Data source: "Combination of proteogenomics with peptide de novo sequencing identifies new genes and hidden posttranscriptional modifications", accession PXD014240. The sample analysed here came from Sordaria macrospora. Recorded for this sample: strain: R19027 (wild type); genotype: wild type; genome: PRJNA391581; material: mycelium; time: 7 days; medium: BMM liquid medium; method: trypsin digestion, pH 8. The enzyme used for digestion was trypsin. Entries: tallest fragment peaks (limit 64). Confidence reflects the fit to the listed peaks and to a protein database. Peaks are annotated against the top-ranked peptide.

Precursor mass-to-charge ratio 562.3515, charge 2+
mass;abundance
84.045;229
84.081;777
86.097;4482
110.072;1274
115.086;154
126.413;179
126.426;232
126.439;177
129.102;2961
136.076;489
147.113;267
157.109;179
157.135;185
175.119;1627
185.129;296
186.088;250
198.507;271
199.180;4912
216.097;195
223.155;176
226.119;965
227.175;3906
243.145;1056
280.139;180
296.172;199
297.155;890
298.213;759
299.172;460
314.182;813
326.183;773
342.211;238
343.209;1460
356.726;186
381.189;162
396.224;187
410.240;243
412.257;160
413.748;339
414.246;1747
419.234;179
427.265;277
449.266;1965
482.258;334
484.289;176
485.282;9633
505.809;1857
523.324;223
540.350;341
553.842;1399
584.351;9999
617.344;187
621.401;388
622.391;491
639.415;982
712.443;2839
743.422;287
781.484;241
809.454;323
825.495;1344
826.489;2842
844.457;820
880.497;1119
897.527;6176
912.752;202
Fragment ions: 84.081 -> immonium K-NH3 | 86.097 -> immonium L/I | 157.109 -> y1-H2O | 157.135 -> internal-LA-CO | 175.119 -> y1 | 185.129 -> internal-LA | 186.088 -> internal-AN | 199.180 -> a2 | 227.175 -> b2 | 243.145 -> y5(2+) | 298.213 -> b3 | 299.172 -> internal-LAN | 314.182 -> internal-ANK | 326.183 -> y3-NH3 | 342.211 -> internal-NKV | 343.209 -> y3 | 356.726 -> y7(2+) | 412.257 -> b4 | 413.748 -> y8(2+) | 414.246 -> y4 | 427.265 -> internal-LANK | 449.266 -> y9(2+) | 485.282 -> y5 | 505.809 -> y10(2+) | 523.324 -> b5-NH3 | 540.350 -> b5 | 553.842 -> precursor-NH3(2+) | 584.351 -> y6 | 622.391 -> b6-NH3 | 639.415 -> b6 | 712.443 -> y7 | 826.489 -> y8 | 880.497 -> y9-NH3 | 897.527 -> y9
Top hit: ILANKVAAPAR (confidence 0.99)
Mods: none; Calculated mass: 1122.6873 Da; Share of listed intensity explained: 82%; Backbone bonds with an ion: 9 of 10; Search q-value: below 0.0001; Organism: Sordaria macrospora; Observed mass: 1122.688 Da